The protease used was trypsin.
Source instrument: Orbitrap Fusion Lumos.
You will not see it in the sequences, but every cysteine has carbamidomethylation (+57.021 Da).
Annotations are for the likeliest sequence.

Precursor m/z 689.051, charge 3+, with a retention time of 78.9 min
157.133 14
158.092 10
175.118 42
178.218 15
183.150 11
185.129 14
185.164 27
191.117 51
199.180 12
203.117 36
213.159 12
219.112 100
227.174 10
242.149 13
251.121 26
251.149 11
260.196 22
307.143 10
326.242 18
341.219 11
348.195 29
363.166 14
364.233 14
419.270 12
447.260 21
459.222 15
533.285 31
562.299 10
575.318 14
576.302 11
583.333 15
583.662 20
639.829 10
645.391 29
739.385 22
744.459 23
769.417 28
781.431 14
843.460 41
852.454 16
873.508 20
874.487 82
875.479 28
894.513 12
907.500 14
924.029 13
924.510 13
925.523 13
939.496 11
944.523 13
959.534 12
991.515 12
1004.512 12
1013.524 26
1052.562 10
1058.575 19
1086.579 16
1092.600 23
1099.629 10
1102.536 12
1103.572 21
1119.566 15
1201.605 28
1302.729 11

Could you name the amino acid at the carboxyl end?
Residue: lysine (K).

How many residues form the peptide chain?
Residues: 19.

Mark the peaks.
- 260.196: y2
- 645.391: y6
- 744.459: y7
- 873.508: y8
- 944.523: y9
- 1058.575: y10
- 769.417: y14^2+
- 874.487: y16^2+
- 924.029: y17^2+
- 959.534: y18^2+
- 219.112: b2
- 739.385: b14^2+
- 191.117: a2
- 341.219: internal NLI
- 562.299: internal PLHVD

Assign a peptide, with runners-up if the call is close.
FAVPLHVDKNAEVGTNLIK
Certainty: secure, 99%

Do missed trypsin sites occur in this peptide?
It contains 1, located after K9.

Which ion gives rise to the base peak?
m/z 219.112 corresponds to b2, i.e. the first 2 residues (FA), charge 1+.

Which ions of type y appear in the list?
y2, y6, y7, y8, y9, y10, y14, y16, y17 and y18.

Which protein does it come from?
Beta,beta-carotene 15,15'-dioxygenase (BCO1, Q9HAY6), residues 359 to 377.